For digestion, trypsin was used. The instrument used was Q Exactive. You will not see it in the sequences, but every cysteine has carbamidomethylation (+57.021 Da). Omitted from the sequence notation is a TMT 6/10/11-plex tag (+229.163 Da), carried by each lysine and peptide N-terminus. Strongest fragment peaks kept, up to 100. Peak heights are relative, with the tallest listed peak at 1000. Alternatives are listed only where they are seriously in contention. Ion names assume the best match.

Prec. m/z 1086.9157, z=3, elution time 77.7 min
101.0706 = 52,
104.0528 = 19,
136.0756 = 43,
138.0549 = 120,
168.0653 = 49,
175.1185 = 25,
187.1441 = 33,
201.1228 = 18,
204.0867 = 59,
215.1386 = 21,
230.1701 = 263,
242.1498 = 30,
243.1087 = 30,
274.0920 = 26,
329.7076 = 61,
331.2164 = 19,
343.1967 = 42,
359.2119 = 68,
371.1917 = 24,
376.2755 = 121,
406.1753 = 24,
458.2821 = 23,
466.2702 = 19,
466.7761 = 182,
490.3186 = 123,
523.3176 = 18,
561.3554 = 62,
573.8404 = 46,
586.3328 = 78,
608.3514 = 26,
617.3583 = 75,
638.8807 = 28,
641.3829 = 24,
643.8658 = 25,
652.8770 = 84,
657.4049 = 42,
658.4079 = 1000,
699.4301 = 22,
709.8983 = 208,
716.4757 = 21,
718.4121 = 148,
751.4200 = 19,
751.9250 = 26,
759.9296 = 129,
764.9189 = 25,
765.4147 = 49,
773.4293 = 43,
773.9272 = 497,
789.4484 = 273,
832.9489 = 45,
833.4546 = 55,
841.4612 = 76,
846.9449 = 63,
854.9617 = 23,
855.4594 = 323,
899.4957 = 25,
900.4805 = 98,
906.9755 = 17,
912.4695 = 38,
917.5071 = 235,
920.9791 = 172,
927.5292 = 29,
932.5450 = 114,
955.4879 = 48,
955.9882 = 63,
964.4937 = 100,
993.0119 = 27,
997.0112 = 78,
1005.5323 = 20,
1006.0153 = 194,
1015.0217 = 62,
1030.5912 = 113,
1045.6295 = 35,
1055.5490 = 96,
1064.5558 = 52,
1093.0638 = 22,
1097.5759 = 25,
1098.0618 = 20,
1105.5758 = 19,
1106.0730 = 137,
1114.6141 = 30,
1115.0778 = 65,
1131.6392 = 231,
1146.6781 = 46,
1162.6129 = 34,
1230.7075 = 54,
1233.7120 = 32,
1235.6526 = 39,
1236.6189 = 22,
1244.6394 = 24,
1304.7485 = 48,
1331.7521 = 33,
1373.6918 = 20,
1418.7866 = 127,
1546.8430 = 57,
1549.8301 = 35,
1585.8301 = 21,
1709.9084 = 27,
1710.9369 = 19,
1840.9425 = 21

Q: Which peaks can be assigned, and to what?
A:
| m/z | ion |
|---|---|
| 376.28 | y1 +K |
| 490.32 | y2 +N |
| 561.36 | y3 +A |
| 658.41 | y4 +P |
| 329.71 | y4(2+) |
| 789.45 | y5 +M |
| 917.51 | y6 +Q |
| 1030.59 | y7 +I |
| 1131.64 | y8 +T |
| 1230.71 | y9 +V |
| 1331.75 | y10 +T |
| 1549.83 | y12 +MS |
| 359.21 | b1 +E |
| 716.48 | b2 +K |
| 932.55 | b4 +TD |
| 466.78 | b4(2+) |
| 1045.63 | b5 +L |
| 523.32 | b5(2+) |
| 1146.68 | b6 +T |
| 573.84 | b6(2+) |
| 1233.71 | b7 +S |
| 617.36 | b7(2+) |
| 1304.75 | b8 +A |
| 652.88 | b8(2+) |
| 1418.79 | b9 +N |
| 709.90 | b9(2+) |
| 1546.84 | b10 +Q |
| 773.93 | b10(2+) |
| 1709.91 | b11 +Y |
| 855.46 | b11(2+) |
| 1840.94 | b12 +M |
| 920.98 | b12(2+) |
| 964.49 | b13(2+) +S |
| 1015.02 | b14(2+) +T |
| 1064.56 | b15(2+) +V |
| 1115.08 | b16(2+) +T |
| 1235.65 | b18(2+) +IQ |
| 641.38 | y4-17 |
| 900.48 | y6-17 |
| 1114.61 | y8-17 |
| 608.35 | b7-18(2+) |
| 643.87 | b8-18(2+) |
| 764.92 | b10-18(2+) |
| 765.41 | b10-17(2+) |
| 846.94 | b11-17(2+) |
| 912.47 | b12-17(2+) |
| 955.49 | b13-18(2+) |
| 955.99 | b13-17(2+) |
| 1006.02 | b14-18(2+) |
| 1055.55 | b15-18(2+) |
| 1106.07 | b16-18(2+) |
| 1162.61 | b17-18(2+) |
| 331.22 | a1 |
| 187.14 | internal LT-28 |
| 201.12 | internal TV |
| 215.14 | internal LT |
| 242.15 | internal IQ |
| 243.11 | internal NQ |
| 343.20 | internal TIQ |
| 406.18 | internal NQY |
| 101.07 | Q immonium |
| 104.05 | M immonium |
| 136.08 | Y immonium |
| 230.17 | intact tag |

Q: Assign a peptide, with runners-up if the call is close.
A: EKTDLTSANQYMSTVTIQMPANK - confident, 99%

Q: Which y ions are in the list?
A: y1, y2, y3, y4, y5, y6, y7, y8, y9, y10 and y12.

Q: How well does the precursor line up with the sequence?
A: The mass error is +0.3 ppm, as the calculated m/z is 1086.9154.